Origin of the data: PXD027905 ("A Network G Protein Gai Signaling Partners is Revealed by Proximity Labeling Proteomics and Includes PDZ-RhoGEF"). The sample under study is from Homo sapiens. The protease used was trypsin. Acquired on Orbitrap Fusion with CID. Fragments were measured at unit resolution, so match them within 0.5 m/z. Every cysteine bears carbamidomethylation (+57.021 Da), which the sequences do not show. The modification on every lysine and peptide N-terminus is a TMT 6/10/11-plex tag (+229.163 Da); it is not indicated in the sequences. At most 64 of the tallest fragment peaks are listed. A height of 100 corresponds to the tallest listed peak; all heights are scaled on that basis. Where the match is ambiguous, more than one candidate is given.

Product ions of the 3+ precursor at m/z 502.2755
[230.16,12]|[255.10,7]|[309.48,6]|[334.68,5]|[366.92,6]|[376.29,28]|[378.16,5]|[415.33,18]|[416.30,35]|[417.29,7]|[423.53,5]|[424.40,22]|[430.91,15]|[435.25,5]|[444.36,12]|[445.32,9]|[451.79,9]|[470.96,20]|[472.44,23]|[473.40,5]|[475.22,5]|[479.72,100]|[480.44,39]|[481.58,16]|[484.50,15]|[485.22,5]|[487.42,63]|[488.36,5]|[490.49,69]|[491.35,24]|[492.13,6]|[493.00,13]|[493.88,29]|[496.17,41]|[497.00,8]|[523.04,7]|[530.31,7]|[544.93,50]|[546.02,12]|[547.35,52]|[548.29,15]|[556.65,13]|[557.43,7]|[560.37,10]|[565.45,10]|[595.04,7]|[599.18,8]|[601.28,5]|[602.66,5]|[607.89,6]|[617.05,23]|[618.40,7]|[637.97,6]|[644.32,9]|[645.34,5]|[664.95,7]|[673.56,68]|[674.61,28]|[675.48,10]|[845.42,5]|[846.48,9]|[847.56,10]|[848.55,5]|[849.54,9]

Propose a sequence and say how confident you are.
* GQPSSSNAGNK, probability 99%

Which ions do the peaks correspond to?
- y1, 376.29
- y2, 490.49
- y3, 547.35
- y4, 618.40
- y5(2+), 366.92
- b2, 415.33
- b4, 599.18
- b7(2+), 444.36
- b8(2+), 479.72
- b10(2+), 565.45
- y2-H2O, 472.44
- y3-NH3, 530.31
- b8-H2O(2+), 470.96
- a3, 484.50
- y2 iso1, 491.35
- y3 iso1, 548.29